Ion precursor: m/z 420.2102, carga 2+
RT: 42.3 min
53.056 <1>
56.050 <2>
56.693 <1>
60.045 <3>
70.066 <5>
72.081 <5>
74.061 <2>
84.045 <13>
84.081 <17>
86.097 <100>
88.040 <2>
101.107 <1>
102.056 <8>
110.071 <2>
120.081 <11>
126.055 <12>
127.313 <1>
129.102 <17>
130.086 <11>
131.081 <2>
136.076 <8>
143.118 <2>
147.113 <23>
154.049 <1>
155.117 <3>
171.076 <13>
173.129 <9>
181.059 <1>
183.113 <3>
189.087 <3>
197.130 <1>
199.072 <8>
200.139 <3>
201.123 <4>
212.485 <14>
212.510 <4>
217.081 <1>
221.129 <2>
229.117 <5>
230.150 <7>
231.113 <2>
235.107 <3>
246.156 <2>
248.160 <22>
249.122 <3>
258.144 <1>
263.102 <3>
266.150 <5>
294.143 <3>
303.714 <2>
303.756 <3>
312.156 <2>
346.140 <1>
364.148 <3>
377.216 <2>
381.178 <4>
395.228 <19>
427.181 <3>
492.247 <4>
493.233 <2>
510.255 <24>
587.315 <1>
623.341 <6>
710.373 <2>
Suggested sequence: ESLDFTK
Chance of being right: 99%
Could also be: nothing close
Modified residues: none
Error: -1.7 ppm
Matched intensity: 78%
From protein: Ribonucleoside-diphosphate reductase (FTRO_0060910, A0A3F3H4H7)
Location: 485-491
Annotation: 86.10 (L/I immonium), 510.26 (y4), 147.11 (y1), 248.16 (y2), 395.23 (y3), 129.10 (y1-18), 84.08 (K-17 immonium), 84.05 (E-18 immonium), 120.08 (F immonium), 130.09 (y1-17), 173.13 (int. SL-28), 102.06 (a1), 199.07 (b2-18), 230.15 (y2-18), 623.34 (y5), 229.12 (int. LD), 201.12 (int. SL), 492.25 (y4-18), 235.11 (int. DF-28), 189.09 (a2), 263.10 (int. DF), 427.18 (b4-18), 183.11 (int. SL-18), 364.15 (int. DFT), 249.12 (int. FT), 60.05 (S immonium), 312.16 (b3-18), 377.22 (y3-18), 74.06 (T immonium), 231.11 (int. FT-18), 88.04 (D immonium), 221.13 (int. FT-28), 710.37 (y6), 493.23 (y4-17), 217.08 (b2), 101.11 (K immonium), 346.14 (int. DFT-18)

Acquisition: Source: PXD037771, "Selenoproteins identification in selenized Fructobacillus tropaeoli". The sample analysed here came from Fructobacillus tropaeoli. Cell-free extract separated by SEC (Superdex 200) with ICP-MS detection of Se; main peak collected, reduced (DTT), alkylated (iodoacetamide), trypsin digested on filter; nanoLC C18 90 min gradient, Q Exactive HF MS/MS. Experimental condition: strain: CRL 2034; material: cell-free extract; medium: MRSf; time: 24 h growth; extract: size-exclusion chromatography selenium peak fraction, trypsin digest. The peptides come from proteins digested with trypsin. Acquired on Q Exactive HF with HCD.